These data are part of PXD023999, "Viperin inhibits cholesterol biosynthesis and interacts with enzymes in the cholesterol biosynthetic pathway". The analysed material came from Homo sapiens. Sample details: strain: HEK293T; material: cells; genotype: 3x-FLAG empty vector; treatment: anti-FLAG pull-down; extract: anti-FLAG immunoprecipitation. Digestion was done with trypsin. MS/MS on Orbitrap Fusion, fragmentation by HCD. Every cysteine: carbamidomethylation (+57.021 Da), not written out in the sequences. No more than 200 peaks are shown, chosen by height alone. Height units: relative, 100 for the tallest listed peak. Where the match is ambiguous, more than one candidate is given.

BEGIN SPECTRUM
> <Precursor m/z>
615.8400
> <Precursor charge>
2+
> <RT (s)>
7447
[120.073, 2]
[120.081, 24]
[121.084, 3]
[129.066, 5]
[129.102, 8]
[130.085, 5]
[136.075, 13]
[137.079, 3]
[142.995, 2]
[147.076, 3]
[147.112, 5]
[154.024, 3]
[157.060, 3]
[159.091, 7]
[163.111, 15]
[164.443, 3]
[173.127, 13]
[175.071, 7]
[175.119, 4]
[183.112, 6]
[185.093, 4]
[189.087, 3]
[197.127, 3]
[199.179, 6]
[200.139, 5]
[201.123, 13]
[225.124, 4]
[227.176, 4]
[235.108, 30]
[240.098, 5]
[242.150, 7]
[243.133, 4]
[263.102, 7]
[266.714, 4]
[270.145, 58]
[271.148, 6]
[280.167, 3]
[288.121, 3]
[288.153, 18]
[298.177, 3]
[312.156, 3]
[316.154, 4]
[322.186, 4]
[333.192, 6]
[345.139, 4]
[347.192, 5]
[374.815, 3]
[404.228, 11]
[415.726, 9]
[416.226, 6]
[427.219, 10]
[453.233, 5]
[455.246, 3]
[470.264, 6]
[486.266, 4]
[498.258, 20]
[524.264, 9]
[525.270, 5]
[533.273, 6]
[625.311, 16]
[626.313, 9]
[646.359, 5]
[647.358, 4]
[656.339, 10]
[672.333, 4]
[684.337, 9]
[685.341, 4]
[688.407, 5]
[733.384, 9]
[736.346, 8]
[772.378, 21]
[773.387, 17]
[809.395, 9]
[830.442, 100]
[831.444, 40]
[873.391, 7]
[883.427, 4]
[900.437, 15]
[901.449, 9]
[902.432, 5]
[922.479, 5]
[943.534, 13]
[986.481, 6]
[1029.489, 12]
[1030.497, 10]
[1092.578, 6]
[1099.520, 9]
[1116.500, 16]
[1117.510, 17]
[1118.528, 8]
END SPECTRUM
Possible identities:
1. SSLLPSLEAWK	99%
PTMs: none; Elemental formula: C57H91N13O17; Mass error: -0.1 ppm; Peptide ends: one end was not made by the enzyme
Peak annotations: y1-H2O 129.102, y1-NH3 130.085, a2 147.076, y1 147.112, b2-H2O 157.060, imm. W 159.091, b2 175.071, b3-H2O 270.145, b3-H2O M+1 271.148, int(LPS-H2O) 280.167, b3 288.153, int(LPS) 298.177, y2 333.192, y3 404.228, y7++ 415.726, y7++ M+1 416.226, int(PSLE) 427.219, int(PSLEA) 498.258, y4 533.273, y5 646.359, y5 M+1 647.358, int(PSLEAW) 684.337, int(PSLEAW) M+1 685.341, y6 733.384, y7 830.442, y7 M+1 831.444, y8 943.534